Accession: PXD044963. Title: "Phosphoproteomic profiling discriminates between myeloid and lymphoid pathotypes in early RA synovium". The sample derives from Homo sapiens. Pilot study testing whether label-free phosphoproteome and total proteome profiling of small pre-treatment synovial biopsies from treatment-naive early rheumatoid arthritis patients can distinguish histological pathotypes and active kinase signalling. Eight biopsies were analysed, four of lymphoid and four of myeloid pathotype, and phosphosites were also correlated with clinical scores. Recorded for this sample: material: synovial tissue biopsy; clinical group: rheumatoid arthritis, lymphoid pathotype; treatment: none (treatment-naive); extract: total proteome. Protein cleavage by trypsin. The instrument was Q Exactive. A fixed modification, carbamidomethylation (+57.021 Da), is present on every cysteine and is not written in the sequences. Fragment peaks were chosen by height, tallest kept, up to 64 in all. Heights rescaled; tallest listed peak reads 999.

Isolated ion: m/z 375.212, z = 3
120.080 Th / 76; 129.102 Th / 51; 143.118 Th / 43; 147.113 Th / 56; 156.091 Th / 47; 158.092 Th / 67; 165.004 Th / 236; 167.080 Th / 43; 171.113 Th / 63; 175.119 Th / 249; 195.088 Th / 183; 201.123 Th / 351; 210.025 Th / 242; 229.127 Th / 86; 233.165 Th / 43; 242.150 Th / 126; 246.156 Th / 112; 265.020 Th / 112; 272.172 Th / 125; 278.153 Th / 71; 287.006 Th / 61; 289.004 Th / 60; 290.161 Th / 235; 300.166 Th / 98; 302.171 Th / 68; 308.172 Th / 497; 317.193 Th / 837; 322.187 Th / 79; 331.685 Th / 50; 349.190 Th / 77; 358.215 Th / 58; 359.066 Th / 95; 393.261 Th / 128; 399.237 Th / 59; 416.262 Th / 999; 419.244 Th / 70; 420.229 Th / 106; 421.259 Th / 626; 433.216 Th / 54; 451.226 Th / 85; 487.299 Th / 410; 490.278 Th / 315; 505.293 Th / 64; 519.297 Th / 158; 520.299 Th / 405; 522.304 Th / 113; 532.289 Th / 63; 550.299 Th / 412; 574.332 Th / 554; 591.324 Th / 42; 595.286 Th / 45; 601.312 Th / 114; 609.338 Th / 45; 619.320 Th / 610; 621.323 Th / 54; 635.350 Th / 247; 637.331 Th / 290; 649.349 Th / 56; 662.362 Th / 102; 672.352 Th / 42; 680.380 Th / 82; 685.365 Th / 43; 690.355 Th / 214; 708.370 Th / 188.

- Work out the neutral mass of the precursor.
  The neutral mass is 1122.614 Da, from (m/z − 1.00728) × 3.

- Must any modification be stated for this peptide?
  No reportable modification.

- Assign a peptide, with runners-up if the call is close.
  HGLLESAVAAR (firm, 99%)

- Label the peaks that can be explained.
  GL-CO internal (143.118), y1-NH3 (158.092), GL internal (171.113), y1 (175.119), b2 (195.088), y2-NH3 (229.127), AVA internal (242.150), y2 (246.156), b3-H2O (290.161), y3-NH3 (300.166), b3 (308.172), y3 (317.193), a4 (393.261), y4-NH3 (399.237), y4 (416.262), b4 (421.259), y5 (487.299), a5 (522.304), b5-H2O (532.289), b5 (550.299), y6 (574.332), a6 (609.338), b6-H2O (619.320), b6 (637.331), y7-H2O (685.365), b7-H2O (690.355), b7 (708.370)

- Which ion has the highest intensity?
  m/z 416.262 is assigned as y4, that is, the last 4 residues (VAAR), charge 1+.

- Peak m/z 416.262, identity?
  The signal at m/z 416.262 corresponds to y4, namely the last 4 residues (VAAR), charge 1+.